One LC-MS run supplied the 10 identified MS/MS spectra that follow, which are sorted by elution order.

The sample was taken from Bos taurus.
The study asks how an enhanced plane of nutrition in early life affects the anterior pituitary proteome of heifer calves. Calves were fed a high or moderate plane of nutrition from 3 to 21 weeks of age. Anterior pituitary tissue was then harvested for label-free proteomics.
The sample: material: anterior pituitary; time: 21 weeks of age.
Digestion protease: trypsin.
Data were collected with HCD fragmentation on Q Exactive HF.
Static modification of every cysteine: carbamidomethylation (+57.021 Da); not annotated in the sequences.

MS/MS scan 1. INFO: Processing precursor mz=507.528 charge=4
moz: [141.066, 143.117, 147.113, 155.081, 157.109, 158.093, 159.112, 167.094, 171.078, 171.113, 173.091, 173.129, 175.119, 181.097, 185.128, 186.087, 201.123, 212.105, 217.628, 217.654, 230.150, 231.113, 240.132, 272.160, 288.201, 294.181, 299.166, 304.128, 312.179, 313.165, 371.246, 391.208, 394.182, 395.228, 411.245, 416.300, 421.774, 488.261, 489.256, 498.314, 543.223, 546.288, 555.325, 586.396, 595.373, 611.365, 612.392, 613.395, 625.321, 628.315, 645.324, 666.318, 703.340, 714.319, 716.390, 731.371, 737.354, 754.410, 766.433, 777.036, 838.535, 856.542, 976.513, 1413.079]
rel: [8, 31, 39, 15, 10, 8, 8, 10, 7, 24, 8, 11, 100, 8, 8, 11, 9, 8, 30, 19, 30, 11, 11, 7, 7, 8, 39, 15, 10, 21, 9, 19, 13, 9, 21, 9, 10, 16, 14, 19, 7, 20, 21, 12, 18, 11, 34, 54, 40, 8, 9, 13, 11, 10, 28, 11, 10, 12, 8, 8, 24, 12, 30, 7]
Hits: {"ARYPHLGQKPGGSDFLRK": "strong"}
Order taken from the database: A1-Y3, L6-K9, P10-F15, L16-R17
Peak identities: 147.113 y1 | 313.165 b5++ | 391.208 b3 | 416.300 y3 | 488.261 b4 | 625.321 b5 | 976.513 y9

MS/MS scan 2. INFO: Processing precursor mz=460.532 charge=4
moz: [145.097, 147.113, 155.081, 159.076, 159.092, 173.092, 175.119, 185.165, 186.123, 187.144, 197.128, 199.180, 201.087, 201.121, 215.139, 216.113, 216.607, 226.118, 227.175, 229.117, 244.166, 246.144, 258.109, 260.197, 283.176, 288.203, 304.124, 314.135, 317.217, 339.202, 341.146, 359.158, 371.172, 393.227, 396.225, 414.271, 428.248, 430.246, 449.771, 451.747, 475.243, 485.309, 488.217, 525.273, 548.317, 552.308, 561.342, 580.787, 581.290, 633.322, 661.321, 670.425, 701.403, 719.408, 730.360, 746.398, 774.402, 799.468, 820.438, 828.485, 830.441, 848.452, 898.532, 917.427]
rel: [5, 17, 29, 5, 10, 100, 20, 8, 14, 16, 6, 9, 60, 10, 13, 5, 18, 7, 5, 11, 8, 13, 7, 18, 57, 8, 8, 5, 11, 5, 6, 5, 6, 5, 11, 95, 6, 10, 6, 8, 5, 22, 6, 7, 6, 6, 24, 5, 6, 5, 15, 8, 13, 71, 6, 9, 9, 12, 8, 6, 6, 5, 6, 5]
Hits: {"KRESLTLIVEGKPQIK": "strong"}
From protein: CD166 antigen (ALCAM, Q9BH13) | Order taken from the database: K1-I8, G11-K12, P13-Q14
Peak identities: 147.113 y1 | 260.197 y2 | 449.771 y8++ | 485.309 y4 | 670.425 y6 | 799.468 y7 | 898.532 y8

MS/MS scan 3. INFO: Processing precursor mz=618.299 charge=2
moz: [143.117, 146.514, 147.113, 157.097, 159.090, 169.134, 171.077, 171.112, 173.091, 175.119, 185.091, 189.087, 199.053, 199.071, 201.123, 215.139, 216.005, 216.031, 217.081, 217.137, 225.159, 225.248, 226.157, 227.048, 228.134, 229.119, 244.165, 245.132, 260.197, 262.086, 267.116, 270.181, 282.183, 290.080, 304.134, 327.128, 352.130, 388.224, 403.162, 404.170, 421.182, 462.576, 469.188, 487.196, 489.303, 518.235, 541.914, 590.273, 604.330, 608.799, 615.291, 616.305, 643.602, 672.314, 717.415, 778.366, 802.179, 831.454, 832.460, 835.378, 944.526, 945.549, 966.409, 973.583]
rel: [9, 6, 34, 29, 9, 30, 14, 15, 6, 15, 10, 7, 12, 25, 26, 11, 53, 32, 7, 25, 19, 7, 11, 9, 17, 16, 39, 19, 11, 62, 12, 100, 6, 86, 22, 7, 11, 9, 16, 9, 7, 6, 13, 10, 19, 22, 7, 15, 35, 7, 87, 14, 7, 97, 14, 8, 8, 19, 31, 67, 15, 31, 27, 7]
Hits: {"GVLMYGPPGCGK": "very strong"}
From protein: 26S proteasome regulatory subunit 6B (PSMC4, Q3T030) | Order taken from the database: G1-V2, G9-G11
Peak identities: 147.113 y1 | 157.097 b2 | 270.181 b3 | 352.130 internal-MYG | 421.182 y4 | 469.188 internal-PPGCG | 518.235 y5 | 615.291 y6 | 672.314 y7 | 835.378 y8 | 966.409 y9

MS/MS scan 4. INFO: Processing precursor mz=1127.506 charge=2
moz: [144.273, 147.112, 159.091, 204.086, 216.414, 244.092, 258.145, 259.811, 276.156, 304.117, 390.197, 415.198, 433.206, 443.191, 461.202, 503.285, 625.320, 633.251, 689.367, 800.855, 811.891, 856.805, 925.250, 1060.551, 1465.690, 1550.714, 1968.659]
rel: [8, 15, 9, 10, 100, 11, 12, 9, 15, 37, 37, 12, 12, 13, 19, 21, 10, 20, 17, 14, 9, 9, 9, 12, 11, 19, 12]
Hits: {"[-17.0265]-QYSVGDAPDYDRSQWLNEK": "very strong"}
Order taken from the database: Q1-V4, G5-D6, P8-D11, R12-Q14
Peak identities: 147.112 y1 | 159.091 imm(W) | 244.092 internal-NE | 258.145 y2-H2O | 276.156 y2 | 390.197 y3 | 433.206 a4 | 443.191 b4-H2O | 461.202 b4 | 503.285 y4 | 633.251 b6 | 689.367 y5 | 1060.551 y8 | 1550.714 y12

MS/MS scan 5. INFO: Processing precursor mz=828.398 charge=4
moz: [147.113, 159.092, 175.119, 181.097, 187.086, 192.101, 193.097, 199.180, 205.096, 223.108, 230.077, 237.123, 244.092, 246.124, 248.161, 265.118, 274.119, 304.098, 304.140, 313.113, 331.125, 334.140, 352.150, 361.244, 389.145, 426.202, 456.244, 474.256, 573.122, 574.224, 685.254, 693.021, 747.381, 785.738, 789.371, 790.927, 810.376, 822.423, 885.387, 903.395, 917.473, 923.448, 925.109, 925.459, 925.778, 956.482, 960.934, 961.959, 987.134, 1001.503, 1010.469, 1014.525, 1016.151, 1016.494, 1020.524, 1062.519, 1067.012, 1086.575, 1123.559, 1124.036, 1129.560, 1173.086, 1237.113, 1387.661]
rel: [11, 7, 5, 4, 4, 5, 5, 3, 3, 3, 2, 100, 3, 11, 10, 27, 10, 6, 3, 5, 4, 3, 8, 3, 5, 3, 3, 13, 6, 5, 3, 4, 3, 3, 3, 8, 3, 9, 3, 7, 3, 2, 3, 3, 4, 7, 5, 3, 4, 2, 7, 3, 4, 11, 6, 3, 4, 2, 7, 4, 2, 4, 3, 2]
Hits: {"TYSWDNAQVILVGNKCDMEEERVVPTEK": "strong"}
From protein: Ras-related protein Rab-3B (RAB3B, P10948) | Order taken from the database: T1-Y2, D5-A7, G13-C16, D17-E19, E20-V24, P25-E27
Peak identities: 147.113 y1 | 159.092 imm(W) | 230.077 internal-DN | 237.123 a2 | 246.124 internal-SW-CO | 265.118 b2 | 274.119 internal-SW | 334.140 b3-H2O | 352.150 b3 | 389.145 internal-SWD | 456.244 y4-H2O | 474.256 y4 | 925.109 y24+++ | 925.459 b16++ | 960.934 y16++ | 987.134 y25+++ | 1010.469 y17++ | 1016.151 y26+++ | 1067.012 y18++ | 1086.575 y9 | 1123.559 y19++ | 1173.086 y20++ | 1237.113 y21++

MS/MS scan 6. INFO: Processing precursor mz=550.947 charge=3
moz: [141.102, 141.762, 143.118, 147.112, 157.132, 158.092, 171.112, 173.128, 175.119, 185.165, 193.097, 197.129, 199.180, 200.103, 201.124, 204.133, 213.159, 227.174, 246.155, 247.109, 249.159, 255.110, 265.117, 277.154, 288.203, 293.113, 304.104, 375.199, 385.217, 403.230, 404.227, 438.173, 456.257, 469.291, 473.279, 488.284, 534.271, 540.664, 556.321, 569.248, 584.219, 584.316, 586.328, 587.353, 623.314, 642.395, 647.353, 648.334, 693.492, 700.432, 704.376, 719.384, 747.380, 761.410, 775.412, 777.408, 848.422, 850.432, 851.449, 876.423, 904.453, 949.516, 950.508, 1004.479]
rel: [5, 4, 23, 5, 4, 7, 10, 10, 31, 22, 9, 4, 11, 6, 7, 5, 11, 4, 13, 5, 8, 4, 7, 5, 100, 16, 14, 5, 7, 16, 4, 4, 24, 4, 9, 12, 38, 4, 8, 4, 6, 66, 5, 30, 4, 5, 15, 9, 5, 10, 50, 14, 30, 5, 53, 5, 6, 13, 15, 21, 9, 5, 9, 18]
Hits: {"DRLAQYEAGLMDLR": "very strong"}
From protein: Laminin subunit alpha-5 (LAMA5, A0A3Q1MA79) | Order taken from the database: D1-L3
Peak identities: 143.118 internal-GL-CO | 158.092 y1-NH3 | 171.112 internal-GL | 175.119 y1 | 200.103 internal-AQ | 255.110 b2-NH3 | 265.117 internal-YE-CO | 288.203 y2 | 293.113 internal-YE | 385.217 b3 | 403.230 y3 | 456.257 b4 | 469.291 internal-RLAQ | 534.271 y4 | 556.321 a5 | 584.316 b5 | 647.353 y5 | 704.376 y6 | 719.384 a6 | 747.380 b6 | 775.412 y7 | 848.422 a7 | 876.423 b7 | 904.453 y8 | 1004.479 b9

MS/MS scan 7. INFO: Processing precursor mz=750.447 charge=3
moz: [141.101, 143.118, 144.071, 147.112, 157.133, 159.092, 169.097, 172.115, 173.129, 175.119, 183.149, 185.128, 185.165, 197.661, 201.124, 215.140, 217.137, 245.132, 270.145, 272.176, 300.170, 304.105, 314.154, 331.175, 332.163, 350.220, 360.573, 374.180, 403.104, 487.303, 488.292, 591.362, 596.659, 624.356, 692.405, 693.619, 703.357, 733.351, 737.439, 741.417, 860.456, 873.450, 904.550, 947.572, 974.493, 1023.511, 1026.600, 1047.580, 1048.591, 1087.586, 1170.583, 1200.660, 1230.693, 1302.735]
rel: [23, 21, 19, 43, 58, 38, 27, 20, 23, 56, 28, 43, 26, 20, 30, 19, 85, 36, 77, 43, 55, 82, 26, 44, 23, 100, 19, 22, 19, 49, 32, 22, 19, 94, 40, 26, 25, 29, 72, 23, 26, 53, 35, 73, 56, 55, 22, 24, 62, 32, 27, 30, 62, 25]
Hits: {"LVHLQTLVLNGNPLLHAQLR": "strong"}
From protein: FLII actin remodeling protein (FLII, A0AAA9TV36) | Order taken from the database: L1-H3, L4-Q5, L7-V8, L9-N12, P13-L14, A17-L19
Peak identities: 175.119 y1 | 185.165 a2 | 350.220 b3 | 487.303 y4 | 591.362 b5 | 624.356 y5 | 692.405 b6 | 737.439 y6 | 904.550 b8 | 947.572 y8 | 1302.735 b12

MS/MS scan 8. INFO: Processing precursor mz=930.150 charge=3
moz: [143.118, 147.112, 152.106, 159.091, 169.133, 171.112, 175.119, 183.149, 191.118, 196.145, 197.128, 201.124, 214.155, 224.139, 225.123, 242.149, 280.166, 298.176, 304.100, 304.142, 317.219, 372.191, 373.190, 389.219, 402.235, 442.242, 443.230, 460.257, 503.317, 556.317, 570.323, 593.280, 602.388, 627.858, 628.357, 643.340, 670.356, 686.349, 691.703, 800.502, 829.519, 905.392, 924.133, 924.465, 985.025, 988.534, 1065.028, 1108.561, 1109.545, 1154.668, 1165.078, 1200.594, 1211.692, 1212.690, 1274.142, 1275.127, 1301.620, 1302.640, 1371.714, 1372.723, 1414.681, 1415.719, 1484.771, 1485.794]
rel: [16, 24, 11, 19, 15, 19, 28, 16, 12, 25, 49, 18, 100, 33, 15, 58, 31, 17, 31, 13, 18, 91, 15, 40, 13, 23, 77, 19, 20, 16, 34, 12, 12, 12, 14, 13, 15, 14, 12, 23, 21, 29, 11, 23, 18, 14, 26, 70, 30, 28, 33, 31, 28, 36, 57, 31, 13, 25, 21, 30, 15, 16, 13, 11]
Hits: {"QLFALSCTAEEQGVLPEDLSGVIRR": "strong"}
From protein: Guanine nucleotide-binding protein G(i) subunit alpha-2 (GNAI2, F6RQC9) | Order taken from the database: Q1-L2, T8-V14, L15-D18, L19-R24
Peak identities: 175.119 y1 | 201.124 internal-LS | 214.155 a2 | 224.139 b2-H2O | 225.123 b2-NH3 | 242.149 b2 | 372.191 b3-NH3 | 389.219 b3 | 442.242 b4-H2O | 443.230 b4-NH3 | 460.257 b4 | 556.317 b5-NH3 | 627.858 y11++ | 628.357 y11++ isotope | 643.340 b6-NH3 | 800.502 y7 | 924.133 prec-H2O+++ | 924.465 prec-NH3+++ | 985.025 y18++ | 1065.028 y19++ | 1108.561 y20++ | 1165.078 y21++ | 1200.594 y22++ | 1274.142 y23++
Probable second peptide in the scan: SDTQRDTTPLSVLCGPDIQVVSVGIK/3 at m/z 929.15, with 147.112 y1 | 317.219 y3 | 503.317 y5 | 602.388 y6 | 905.392 b8 | 1154.668 y11 | 1211.692 y12 | 1301.620 b12

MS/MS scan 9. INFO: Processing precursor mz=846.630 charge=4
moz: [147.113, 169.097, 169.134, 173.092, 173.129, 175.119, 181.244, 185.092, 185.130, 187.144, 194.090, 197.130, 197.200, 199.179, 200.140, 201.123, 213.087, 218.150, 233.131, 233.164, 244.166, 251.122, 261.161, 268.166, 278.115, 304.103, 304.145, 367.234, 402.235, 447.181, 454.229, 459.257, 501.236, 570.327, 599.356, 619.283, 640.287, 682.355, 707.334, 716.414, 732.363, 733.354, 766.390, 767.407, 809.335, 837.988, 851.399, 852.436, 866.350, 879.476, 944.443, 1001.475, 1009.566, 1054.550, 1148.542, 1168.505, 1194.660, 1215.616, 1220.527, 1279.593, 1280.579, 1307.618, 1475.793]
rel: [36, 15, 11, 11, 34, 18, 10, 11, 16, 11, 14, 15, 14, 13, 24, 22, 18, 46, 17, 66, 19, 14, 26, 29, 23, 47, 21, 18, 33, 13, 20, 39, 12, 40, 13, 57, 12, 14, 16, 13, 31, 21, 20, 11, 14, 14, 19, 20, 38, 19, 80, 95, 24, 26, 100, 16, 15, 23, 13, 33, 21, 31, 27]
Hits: {"LFPAGLDQTDMHGDSEYNIMFGPDICGPGTK": "strong"}
From protein: Calreticulin (CALR, P52193) | Order taken from the database: L1-F2, P3-L6, D7-I19, P23-D24, P28-T30
Peak identities: 147.113 y1 | 169.097 internal-PA | 185.092 internal-PD-CO | 213.087 internal-PD | 233.164 a2 | 261.161 b2 | 278.115 internal-YN | 402.235 y4 | 454.229 internal-PAGLD | 459.257 y5 | 501.236 y10++ | 599.356 b6 | 619.283 y6 | 640.287 y12++ | 732.363 y7 | 944.443 y9 | 1001.475 y10 | 1148.542 y11 | 1220.527 b22++ | 1279.593 y12

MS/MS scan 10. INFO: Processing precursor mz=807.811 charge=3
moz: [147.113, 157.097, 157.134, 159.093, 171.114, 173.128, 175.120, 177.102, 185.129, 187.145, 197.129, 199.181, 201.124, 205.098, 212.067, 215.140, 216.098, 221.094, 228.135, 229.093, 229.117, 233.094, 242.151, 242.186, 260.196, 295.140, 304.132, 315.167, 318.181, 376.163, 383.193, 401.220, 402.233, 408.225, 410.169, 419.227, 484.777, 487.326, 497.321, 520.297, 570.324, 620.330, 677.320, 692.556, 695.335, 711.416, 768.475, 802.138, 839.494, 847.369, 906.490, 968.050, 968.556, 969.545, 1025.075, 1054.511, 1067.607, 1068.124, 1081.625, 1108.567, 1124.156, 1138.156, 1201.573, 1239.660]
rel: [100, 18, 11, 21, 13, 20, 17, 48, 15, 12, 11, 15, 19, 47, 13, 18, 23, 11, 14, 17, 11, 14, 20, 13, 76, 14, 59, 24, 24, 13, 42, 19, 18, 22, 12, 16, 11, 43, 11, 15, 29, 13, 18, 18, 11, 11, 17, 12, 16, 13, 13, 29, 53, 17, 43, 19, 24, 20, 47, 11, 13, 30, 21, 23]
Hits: {"RQVLLSAAEAAEVILRVDNIIK": "strong"}
From protein: T-complex protein 1 subunit beta (CCT2, Q3ZBH0) | Order taken from the database: R1-L4, L5-A7, A11-E12, V13-D18
Peak identities: 147.113 y1 | 187.145 y3++ | 242.186 y2-H2O | 260.196 y2 | 484.777 b9++ | 487.326 y4 | 497.321 b4 | 520.297 b10++ | 620.330 b12++ | 768.475 b7 | 802.138 prec-NH3+++ | 839.494 b8 | 968.050 b18++ | 968.556 b9 | 1025.075 b19++ | 1081.625 b20++ | 1124.156 y21-H2O++ | 1138.156 b21++ | 1239.660 b12